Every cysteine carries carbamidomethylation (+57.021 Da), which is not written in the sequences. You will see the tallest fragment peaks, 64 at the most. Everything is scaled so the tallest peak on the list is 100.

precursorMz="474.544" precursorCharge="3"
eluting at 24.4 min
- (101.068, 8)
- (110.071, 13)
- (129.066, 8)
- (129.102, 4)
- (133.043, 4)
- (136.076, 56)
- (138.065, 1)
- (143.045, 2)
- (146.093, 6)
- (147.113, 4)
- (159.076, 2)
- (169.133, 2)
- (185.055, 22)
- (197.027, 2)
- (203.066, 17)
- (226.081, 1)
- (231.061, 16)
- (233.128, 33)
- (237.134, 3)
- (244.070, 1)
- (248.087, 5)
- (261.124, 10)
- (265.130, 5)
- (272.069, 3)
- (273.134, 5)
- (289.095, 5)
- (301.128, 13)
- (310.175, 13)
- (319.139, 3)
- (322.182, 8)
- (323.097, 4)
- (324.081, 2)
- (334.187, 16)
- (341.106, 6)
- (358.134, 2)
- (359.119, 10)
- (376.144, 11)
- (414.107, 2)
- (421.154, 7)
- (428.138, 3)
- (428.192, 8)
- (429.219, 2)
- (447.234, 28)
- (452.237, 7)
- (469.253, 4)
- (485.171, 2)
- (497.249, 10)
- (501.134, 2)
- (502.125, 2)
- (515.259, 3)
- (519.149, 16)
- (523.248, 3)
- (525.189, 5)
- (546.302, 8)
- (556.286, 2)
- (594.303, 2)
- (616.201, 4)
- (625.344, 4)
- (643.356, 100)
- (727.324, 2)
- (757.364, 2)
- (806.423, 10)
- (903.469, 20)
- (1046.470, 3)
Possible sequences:
#1 DDQCPYPVHYK (0.99)
Calculated mass: 1420.6082 Da | Bonds covered: 9 of 10 | Organism: Sordaria macrospora | Specificity: one end was not made by the enzyme
Peak annotations:
- (101.068, 8) <?>
- (110.071, 13) <immonium H>
- (129.066, 8) <?>
- (129.102, 4) <y1-H2O>
- (133.043, 4) <immonium C(cam)>
- (136.076, 56) <immonium Y>
- (138.065, 1) <?>
- (143.045, 2) <?>
- (146.093, 6) <?>
- (147.113, 4) <y1>
- (159.076, 2) <?>
- (169.133, 2) <?>
- (185.055, 22) <?>
- (197.027, 2) <?>
- (203.066, 17) <a2>
- (226.081, 1) <?>
- (231.061, 16) <b2>
- (233.128, 33) <internal-PY-CO>
- (237.134, 3) <internal-VH>
- (244.070, 1) <?>
- (248.087, 5) <?>
- (261.124, 10) <internal-PY>
- (265.130, 5) <?>
- (272.069, 3) <?>
- (273.134, 5) <internal-HY-CO>
- (289.095, 5) <internal-QC>
- (301.128, 13) <internal-HY>
- (310.175, 13) <y2>
- (319.139, 3) <?>
- (322.182, 8) <y5²⁺>
- (323.097, 4) <?>
- (324.081, 2) <?>
- (334.187, 16) <internal-PVH>
- (341.106, 6) <b3-H2O>
- (358.134, 2) <?>
- (359.119, 10) <b3>
- (376.144, 11) <?>
- (414.107, 2) <?>
- (421.154, 7) <internal-CPY>
- (428.138, 3) <?>
- (428.192, 8) <?>
- (429.219, 2) <?>
- (447.234, 28) <y3>
- (452.237, 7) <y7²⁺>
- (469.253, 4) <?>
- (485.171, 2) <?>
- (497.249, 10) <internal-YPVH>
- (501.134, 2) <b4-H2O>
- (502.125, 2) <b4-NH3>
- (515.259, 3) <?>
- (519.149, 16) <b4>
- (523.248, 3) <?>
- (525.189, 5) <?>
- (546.302, 8) <y4>
- (556.286, 2) <?>
- (594.303, 2) <internal-PYPVH>
- (616.201, 4) <b5>
- (625.344, 4) <?>
- (643.356, 100) <y5>
- (727.324, 2) <?>
- (757.364, 2) <internal-PYPVHY>
- (806.423, 10) <y6>
- (903.469, 20) <y7>
- (1046.470, 3) <y8-NH3>

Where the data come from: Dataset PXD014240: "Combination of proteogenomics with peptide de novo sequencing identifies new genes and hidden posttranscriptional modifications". Taxon: Sordaria macrospora. The sample: strain: R19027 (wild type); genotype: wild type; genome: PRJNA391581; material: mycelium; time: 7 days; medium: BMM liquid medium; method: trypsin digestion, pH 8. Digest: trypsin.